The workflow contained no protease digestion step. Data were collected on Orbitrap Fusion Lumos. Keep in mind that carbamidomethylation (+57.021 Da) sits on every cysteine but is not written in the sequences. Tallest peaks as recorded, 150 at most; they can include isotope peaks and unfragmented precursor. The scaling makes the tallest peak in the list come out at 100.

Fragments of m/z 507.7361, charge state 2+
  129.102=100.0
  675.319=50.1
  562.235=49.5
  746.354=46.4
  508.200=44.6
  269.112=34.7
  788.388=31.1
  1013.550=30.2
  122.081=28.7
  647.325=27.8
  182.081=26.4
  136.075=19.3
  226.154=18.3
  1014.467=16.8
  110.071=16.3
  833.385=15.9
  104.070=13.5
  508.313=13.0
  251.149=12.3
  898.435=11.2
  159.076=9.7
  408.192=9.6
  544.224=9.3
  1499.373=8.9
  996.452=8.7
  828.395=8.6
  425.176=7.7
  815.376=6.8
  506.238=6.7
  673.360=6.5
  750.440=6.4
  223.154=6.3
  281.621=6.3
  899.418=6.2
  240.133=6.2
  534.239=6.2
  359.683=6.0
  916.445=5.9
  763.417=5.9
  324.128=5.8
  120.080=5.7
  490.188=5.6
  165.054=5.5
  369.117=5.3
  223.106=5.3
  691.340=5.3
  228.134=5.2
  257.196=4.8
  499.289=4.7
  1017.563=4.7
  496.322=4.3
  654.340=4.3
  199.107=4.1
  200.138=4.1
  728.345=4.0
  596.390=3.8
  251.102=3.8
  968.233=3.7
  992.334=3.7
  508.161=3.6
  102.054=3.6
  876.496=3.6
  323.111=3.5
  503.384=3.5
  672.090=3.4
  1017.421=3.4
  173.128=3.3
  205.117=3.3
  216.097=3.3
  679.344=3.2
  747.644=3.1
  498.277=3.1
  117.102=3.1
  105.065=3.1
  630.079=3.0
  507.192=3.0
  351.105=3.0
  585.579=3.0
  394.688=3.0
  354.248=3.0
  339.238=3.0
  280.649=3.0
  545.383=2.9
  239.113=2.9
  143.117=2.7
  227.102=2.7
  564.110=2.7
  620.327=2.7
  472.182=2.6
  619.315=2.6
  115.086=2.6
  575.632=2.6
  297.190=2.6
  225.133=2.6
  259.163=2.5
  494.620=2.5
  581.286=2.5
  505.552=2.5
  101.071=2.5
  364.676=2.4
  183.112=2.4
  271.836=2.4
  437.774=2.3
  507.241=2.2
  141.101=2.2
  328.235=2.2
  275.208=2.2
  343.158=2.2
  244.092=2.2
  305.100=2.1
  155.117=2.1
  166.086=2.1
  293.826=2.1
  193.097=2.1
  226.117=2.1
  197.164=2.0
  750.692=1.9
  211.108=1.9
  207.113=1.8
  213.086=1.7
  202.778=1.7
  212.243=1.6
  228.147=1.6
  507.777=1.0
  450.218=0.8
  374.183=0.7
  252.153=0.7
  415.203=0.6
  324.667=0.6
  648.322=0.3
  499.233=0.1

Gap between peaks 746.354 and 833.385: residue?
They sit 87.031 apart, and that matches serine (S) (residue mass 87.032).

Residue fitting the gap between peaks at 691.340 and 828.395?
Observed difference: 137.055. Matching residue: histidine (H). Residue mass: 137.059.

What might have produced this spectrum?
DAHTHLASY (99%)

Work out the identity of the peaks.
110.071: imm H
136.075: imm Y
159.076: a2
182.081: y1
251.102: y2-H2O
269.112: y2
281.621: b5++
324.128: b3
364.676: b7-H2O++
408.192: b8-H2O++
425.176: b4
450.218: y8++
534.239: a5
544.224: b5-H2O
562.235: b5
647.325: a6
648.322: a6 13C
675.319: b6
691.340: y6
728.345: b7-H2O
746.354: b7
815.376: b8-H2O
828.395: y7
833.385: b8

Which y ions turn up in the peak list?
y1, y2, y6, y7 and y8.

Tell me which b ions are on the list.
b3, b4, b5, b6, b7 and b8.

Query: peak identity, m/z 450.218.
At m/z 450.218: y8++, corresponding to the last 8 residues (AHTHLASY), charge 2+.

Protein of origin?
WD repeat-containing protein 81 (WDR81, Q562E7, Homo sapiens), residues 570 to 578.